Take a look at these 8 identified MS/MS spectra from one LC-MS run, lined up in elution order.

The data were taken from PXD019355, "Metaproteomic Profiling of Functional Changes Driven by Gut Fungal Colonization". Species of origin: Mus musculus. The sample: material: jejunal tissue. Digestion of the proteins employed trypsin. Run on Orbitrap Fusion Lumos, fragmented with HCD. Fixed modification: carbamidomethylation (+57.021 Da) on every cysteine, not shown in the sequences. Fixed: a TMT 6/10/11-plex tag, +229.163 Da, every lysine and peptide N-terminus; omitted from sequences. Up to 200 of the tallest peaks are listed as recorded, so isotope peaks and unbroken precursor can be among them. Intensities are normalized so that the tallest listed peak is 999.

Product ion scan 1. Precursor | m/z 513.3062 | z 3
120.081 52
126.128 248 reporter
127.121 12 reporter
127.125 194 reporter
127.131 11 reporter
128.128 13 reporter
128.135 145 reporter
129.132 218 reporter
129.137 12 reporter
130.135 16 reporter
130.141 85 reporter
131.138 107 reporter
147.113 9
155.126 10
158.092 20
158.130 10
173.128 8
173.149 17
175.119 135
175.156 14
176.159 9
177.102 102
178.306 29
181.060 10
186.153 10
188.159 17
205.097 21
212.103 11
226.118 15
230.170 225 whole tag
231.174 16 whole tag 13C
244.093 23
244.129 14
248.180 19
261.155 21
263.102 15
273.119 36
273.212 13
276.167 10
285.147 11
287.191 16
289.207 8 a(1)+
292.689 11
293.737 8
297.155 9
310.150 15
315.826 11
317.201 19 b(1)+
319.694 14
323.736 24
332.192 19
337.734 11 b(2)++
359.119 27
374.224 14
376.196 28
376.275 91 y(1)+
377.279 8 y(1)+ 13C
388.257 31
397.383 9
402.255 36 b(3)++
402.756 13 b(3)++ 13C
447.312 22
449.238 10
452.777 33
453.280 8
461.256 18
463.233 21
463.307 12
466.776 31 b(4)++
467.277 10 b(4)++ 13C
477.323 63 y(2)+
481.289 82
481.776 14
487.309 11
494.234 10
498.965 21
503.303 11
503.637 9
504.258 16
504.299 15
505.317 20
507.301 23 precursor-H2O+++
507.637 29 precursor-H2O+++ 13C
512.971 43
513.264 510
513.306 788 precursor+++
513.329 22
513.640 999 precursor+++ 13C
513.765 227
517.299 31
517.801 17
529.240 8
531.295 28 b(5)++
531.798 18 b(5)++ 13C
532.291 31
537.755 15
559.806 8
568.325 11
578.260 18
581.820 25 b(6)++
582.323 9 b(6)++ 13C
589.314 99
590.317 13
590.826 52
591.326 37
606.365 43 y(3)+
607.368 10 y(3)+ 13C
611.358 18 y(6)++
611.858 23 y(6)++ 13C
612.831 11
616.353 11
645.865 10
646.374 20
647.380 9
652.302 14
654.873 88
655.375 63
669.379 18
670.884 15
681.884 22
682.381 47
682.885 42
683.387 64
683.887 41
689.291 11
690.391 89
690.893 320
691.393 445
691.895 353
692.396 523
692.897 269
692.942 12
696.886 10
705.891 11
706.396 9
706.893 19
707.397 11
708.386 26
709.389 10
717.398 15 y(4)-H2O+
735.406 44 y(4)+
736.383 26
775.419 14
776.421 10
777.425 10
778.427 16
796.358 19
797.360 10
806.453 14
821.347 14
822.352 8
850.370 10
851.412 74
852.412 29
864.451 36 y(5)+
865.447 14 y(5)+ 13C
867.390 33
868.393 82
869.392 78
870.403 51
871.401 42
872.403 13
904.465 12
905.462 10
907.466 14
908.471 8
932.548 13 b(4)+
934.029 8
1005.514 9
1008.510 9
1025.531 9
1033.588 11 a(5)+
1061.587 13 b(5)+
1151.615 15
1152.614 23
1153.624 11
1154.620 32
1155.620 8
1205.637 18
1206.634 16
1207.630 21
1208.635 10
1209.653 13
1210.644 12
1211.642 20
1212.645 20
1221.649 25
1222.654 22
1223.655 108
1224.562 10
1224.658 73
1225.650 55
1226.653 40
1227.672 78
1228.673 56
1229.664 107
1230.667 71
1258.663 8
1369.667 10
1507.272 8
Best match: SKEEETK
Confidence: very likely
Formula: C58[13C]12H119N12[15N]3O22 | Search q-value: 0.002 | Protein match: Large ribosomal subunit protein eL19 (Rpl19, P84099) | Protein positions: 189-195

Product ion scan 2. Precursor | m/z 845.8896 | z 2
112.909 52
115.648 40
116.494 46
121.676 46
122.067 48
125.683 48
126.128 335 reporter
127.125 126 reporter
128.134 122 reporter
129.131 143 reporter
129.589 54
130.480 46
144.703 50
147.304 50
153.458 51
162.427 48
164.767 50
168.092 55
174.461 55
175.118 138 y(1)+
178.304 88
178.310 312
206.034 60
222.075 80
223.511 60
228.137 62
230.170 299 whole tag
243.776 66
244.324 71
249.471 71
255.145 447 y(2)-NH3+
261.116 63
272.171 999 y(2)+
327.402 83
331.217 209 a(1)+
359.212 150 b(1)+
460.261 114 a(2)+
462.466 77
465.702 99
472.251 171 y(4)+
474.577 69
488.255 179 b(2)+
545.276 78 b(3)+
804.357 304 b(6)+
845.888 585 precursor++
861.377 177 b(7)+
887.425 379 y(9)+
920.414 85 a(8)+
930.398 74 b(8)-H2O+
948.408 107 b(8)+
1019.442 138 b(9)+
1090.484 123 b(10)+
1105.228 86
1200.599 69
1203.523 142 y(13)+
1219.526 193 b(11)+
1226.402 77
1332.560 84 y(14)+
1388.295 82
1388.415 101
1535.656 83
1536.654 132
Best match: EEGGSDGSAAEAEPR
Confidence: near certain
Formula: C64[13C]4H108N19[15N]O30 | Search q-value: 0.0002 | Protein match: Eukaryotic translation initiation factor 3 subunit B (Eif3b, Q8JZQ9) | Protein positions: 116-130

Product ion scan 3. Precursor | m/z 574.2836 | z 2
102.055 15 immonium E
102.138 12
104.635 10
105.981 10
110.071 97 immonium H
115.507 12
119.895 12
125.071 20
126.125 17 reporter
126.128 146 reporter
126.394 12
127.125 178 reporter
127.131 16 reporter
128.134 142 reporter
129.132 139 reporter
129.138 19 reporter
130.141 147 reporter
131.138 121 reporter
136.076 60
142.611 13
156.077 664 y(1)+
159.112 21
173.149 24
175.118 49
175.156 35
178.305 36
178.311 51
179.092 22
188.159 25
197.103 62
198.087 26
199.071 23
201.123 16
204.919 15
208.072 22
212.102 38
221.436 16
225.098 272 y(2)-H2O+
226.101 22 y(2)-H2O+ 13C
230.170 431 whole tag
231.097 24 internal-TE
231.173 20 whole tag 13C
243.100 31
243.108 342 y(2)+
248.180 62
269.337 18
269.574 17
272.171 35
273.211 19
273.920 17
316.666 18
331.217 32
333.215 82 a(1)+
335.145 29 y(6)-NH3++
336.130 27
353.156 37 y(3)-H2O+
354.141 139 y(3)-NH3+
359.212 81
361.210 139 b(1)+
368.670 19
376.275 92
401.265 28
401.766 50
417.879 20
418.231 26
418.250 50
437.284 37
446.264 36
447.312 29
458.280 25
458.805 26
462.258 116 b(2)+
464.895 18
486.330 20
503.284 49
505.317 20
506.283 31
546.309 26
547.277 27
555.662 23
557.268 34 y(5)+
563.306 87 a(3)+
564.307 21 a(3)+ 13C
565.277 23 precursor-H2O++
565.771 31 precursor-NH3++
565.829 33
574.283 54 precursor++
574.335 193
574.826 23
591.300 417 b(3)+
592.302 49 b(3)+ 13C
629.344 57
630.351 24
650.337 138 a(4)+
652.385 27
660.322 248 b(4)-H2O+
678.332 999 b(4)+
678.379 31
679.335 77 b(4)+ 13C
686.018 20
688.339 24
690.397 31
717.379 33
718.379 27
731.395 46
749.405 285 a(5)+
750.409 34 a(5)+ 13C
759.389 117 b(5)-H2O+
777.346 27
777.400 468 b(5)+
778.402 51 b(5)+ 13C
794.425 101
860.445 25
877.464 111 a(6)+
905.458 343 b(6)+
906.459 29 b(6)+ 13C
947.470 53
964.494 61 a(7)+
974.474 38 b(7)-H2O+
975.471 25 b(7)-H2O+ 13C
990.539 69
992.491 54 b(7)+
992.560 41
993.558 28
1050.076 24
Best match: MTESVQSH
Confidence: near certain
Formula: C44[13C]4H79N12[15N]O17S | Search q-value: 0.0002 | Protein match: Thioredoxin reductase 1, cytoplasmic (Txnrd1, Q9JMH6) | Protein positions: 215-222

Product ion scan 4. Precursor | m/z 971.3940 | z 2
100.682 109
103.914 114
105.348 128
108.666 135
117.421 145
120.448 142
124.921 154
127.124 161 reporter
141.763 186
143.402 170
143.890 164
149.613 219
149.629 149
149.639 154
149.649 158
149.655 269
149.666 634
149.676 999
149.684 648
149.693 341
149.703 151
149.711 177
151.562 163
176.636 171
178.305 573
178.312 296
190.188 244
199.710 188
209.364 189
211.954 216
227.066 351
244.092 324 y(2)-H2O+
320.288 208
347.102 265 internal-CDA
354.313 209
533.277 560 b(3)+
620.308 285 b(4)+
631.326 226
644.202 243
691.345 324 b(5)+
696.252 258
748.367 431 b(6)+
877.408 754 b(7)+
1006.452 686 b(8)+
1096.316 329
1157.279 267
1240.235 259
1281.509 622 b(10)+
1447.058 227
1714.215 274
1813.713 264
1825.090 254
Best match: TSDSAGEECDAAEGAEN
Confidence: very likely
Formula: C71[13C]4H117N20[15N]O37S | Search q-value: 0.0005 | Protein match: 14-3-3 protein theta (Ywhaq, P68254) | Protein positions: 229-245

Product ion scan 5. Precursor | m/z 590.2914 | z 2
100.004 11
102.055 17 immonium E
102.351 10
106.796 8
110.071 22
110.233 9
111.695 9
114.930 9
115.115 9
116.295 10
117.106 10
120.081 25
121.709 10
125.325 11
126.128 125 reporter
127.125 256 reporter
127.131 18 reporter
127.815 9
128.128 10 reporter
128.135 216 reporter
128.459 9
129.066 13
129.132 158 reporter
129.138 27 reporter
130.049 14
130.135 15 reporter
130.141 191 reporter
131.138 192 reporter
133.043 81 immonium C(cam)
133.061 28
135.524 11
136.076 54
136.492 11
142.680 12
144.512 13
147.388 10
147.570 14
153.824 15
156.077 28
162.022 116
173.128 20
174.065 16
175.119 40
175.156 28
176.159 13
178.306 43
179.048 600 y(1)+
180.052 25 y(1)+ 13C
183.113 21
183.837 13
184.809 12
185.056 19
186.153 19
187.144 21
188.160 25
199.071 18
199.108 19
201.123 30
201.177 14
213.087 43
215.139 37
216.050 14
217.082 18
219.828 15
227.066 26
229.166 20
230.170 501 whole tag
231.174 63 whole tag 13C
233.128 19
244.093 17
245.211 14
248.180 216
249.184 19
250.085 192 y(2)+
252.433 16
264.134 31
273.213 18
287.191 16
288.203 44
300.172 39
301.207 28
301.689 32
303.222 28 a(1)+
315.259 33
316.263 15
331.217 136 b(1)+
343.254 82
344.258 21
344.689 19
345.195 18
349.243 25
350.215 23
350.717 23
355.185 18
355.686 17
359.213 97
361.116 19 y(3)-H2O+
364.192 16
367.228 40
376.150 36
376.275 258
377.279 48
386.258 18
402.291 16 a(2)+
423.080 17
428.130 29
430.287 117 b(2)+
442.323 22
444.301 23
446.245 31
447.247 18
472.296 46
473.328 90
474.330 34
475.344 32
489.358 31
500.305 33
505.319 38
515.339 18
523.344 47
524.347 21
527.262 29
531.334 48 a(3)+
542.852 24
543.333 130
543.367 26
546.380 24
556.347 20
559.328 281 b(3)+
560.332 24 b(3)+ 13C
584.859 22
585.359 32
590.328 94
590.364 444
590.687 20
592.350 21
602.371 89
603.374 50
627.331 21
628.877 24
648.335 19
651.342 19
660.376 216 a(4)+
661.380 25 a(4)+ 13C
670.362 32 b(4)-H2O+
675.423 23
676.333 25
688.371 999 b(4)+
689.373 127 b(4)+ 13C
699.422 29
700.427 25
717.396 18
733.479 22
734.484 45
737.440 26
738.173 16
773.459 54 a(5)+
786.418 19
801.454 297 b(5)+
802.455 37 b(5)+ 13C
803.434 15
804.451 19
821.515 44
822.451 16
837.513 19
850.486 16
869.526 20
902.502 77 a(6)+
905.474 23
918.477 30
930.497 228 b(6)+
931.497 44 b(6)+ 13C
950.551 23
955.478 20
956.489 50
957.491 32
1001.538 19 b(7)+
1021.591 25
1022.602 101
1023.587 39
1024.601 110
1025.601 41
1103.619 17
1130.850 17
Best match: TVEEIEAC
Confidence: near certain
Formula: C46[13C]4H83N10[15N]O19S | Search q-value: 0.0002 | Protein match: Xaa-Pro dipeptidase (Pepd, Q11136) | Protein positions: 471-478

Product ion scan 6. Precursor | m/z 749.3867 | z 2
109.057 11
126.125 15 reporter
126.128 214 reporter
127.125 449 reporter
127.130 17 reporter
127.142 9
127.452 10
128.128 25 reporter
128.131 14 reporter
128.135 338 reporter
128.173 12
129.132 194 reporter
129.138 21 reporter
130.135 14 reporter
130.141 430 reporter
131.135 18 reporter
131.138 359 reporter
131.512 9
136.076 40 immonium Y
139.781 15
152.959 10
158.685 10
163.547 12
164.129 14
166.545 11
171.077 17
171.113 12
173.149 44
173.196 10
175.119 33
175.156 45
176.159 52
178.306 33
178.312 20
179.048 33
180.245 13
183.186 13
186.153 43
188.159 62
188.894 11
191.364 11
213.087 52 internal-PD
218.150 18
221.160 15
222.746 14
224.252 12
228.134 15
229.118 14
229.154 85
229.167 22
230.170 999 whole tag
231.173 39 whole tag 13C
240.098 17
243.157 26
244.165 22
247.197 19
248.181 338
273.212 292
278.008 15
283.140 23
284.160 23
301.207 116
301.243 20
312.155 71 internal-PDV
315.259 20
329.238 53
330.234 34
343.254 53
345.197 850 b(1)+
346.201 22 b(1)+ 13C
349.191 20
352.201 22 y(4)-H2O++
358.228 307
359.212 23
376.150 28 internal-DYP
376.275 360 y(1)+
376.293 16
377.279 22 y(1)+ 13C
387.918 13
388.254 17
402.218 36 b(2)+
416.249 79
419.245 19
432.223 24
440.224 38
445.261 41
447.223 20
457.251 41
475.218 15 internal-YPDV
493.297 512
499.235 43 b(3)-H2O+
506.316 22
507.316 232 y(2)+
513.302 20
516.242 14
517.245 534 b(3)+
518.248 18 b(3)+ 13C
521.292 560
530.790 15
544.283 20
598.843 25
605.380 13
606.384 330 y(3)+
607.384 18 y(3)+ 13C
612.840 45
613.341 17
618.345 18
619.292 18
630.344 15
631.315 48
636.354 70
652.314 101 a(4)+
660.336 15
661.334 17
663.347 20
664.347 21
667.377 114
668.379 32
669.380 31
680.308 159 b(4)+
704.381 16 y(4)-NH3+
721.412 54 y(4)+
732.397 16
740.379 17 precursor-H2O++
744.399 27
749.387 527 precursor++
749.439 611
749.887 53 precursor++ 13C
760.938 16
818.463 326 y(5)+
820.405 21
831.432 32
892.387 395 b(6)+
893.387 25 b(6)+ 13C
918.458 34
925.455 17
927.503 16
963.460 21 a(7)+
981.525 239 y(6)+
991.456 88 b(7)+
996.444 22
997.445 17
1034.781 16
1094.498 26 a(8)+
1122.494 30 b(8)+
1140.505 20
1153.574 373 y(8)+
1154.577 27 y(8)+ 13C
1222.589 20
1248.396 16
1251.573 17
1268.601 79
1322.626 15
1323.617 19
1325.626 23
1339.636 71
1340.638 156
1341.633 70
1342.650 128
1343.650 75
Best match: N[+0.9840]GDYPDVMK
Confidence: near certain
Formula: C60[13C]8H106N12[15N]2O21S | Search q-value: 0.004 | Protein match: Lactase/phlorizin hydrolase (Lct, F8VPT3) | Protein positions: 1164-1172

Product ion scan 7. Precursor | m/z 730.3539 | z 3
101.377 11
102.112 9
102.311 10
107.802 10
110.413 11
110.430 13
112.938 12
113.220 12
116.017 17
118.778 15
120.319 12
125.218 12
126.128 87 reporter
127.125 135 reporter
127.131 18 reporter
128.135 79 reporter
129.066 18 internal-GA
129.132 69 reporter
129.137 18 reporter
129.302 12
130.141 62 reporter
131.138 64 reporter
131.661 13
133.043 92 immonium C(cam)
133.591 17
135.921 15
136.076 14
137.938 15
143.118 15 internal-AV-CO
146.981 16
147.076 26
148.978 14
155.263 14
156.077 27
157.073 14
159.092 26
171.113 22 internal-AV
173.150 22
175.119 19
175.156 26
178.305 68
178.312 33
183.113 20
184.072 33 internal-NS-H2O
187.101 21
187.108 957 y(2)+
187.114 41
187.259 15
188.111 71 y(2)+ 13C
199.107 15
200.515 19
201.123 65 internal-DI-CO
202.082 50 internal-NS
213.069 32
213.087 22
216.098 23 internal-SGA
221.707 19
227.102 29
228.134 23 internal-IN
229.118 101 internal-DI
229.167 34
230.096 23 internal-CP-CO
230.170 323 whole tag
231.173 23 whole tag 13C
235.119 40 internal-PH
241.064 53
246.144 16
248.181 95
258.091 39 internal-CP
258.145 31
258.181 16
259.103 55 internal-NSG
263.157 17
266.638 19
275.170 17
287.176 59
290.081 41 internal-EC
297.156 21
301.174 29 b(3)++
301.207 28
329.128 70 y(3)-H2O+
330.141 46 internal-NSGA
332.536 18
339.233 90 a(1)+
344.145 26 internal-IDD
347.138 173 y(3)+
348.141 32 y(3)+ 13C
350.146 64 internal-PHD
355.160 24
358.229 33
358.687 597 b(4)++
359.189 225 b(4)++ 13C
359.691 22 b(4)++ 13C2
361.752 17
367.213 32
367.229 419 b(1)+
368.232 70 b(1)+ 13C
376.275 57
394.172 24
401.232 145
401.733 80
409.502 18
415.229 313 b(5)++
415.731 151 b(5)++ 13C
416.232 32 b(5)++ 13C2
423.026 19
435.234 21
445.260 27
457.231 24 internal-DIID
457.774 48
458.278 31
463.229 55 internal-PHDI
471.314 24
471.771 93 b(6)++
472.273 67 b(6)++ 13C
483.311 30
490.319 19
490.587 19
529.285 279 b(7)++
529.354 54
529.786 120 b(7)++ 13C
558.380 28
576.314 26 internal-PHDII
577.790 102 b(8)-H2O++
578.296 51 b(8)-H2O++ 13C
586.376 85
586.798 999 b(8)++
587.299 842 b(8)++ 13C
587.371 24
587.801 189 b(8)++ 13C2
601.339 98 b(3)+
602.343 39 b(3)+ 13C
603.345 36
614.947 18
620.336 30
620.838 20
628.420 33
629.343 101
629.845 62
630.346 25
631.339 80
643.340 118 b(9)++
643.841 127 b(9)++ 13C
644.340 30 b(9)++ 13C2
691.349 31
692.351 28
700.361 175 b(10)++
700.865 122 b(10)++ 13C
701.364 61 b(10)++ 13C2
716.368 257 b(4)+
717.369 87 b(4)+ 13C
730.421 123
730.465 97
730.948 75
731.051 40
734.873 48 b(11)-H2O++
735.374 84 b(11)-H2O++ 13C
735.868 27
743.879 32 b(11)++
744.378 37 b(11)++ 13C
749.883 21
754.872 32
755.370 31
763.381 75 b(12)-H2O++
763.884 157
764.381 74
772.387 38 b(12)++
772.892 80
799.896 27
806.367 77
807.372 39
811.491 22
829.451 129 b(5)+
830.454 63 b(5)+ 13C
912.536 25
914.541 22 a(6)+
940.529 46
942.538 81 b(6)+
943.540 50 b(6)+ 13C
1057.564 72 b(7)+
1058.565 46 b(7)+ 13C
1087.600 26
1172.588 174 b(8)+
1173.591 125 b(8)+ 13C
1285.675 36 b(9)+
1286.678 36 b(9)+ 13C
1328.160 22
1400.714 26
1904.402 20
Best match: HPHDIIDDINSGAVECPA
Confidence: near certain
Formula: C90[13C]4H146N25[15N]O32S | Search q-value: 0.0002 | Protein match: Large ribosomal subunit protein uL11 (Rpl12, P35979) | Protein positions: 147-164

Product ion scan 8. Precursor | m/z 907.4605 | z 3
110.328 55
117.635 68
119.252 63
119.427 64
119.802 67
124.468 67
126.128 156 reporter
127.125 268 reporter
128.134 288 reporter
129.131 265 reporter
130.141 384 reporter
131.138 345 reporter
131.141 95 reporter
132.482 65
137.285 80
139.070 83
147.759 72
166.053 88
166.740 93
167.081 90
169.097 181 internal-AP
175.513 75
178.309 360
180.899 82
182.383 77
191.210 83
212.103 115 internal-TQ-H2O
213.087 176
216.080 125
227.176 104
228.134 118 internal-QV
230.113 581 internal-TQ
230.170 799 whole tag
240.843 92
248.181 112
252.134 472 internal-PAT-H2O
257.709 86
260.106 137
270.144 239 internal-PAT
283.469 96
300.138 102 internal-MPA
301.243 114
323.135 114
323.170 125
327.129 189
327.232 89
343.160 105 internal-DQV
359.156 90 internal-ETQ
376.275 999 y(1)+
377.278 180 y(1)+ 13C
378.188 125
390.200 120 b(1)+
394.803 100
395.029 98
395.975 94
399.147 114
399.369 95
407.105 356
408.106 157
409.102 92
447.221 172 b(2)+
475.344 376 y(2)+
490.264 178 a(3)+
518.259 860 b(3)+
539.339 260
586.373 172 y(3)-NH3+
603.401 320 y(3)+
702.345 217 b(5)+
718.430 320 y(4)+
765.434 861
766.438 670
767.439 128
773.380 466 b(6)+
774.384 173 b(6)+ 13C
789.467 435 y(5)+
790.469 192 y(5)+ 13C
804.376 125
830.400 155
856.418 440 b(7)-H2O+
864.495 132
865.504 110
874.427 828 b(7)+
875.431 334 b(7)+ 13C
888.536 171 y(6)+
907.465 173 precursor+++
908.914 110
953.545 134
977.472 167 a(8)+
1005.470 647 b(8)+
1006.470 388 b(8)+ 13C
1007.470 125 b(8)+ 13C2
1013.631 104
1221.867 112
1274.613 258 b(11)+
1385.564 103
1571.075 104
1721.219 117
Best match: CGAPSATMPATAETQEVADQVK
Confidence: near certain
Formula: C108[13C]8H192N28[15N]2O40S2 | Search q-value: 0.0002 | Protein match: Cystatin-B (Cstb, Q62426) | Protein positions: 3-24